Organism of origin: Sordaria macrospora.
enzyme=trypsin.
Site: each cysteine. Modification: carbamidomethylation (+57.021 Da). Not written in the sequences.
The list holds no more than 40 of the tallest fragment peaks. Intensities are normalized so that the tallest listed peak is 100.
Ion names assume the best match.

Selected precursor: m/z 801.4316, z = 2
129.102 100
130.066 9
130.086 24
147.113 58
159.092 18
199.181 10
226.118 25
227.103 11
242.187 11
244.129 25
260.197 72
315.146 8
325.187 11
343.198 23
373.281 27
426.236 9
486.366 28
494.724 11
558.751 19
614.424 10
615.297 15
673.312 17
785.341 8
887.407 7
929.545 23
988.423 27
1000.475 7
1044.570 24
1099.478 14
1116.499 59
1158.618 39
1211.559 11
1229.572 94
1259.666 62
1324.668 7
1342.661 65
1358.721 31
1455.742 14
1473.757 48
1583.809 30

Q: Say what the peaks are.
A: {"y1 +K": 147.113, "y2 +I": 260.197, "y3 +I": 373.281, "y4 +L": 486.366, "y5 +Q": 614.424, "y7 +EW": 929.545, "y8 +D": 1044.570, "y9 +N": 1158.618, "y10 +T": 1259.666, "y11 +V": 1358.721, "y12 +D": 1473.757, "b2 +KD": 244.129, "b3 +V": 343.198, "b6 +TND": 673.312, "b8 +EW": 988.423, "b8^2": 494.724, "b9 +Q": 1116.499, "b9^2": 558.751, "b10 +L": 1229.572, "b10^2": 615.297, "b11 +I": 1342.661, "b12 +I": 1455.742, "y1-H2O": 129.102, "y1-NH3": 130.086, "y2-H2O": 242.187, "b2-H2O": 226.118, "b2-NH3": 227.103, "b3-H2O": 325.187, "b4-H2O": 426.236, "b7-NH3": 785.341, "b9-NH3": 1099.478, "b10-H2O": 1211.559, "b11-H2O": 1324.668, "WQ internal": 315.146, "immonium W": 159.092}

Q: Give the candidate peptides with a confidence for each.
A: KDVTNDEWQLIIK
Estimated confidence: confident, 99%
Runners-up: -

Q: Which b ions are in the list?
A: b2, b3, b6, b8, b9, b10, b11 and b12.

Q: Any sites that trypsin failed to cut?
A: It contains 1, located after K1.

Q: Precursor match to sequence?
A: Calc. m/z 801.4303, error +1.6 ppm.